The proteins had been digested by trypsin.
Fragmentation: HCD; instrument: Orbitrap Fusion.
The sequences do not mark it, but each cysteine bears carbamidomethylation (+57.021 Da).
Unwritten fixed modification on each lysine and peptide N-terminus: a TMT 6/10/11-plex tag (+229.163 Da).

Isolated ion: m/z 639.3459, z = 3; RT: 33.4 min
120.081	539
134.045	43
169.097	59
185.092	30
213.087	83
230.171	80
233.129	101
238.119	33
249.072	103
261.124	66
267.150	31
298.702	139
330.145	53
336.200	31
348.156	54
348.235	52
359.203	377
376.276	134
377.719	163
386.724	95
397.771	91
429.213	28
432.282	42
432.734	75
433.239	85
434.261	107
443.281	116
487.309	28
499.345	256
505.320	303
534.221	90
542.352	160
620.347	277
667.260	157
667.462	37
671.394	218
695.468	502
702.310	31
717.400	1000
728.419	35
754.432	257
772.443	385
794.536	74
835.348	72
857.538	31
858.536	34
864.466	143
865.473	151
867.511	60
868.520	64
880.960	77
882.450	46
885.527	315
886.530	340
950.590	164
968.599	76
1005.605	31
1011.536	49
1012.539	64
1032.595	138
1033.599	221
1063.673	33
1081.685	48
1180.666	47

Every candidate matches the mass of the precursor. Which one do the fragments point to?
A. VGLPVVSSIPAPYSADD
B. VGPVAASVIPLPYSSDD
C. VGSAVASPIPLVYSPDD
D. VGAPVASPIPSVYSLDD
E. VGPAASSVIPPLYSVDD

Option A, VGLPVVSSIPAPYSADD.

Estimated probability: 99%
Explained peaks: 134.045 = y1 | 249.072 = y2 | 667.260 = y6 | 835.348 = y8 | 499.345 = b3 | 695.468 = b5 | 794.536 = b6 | 968.599 = b8 | 1081.685 = b9 | 950.590 = b8-H2O | 1063.673 = b9-H2O | 230.171 = cleaved tag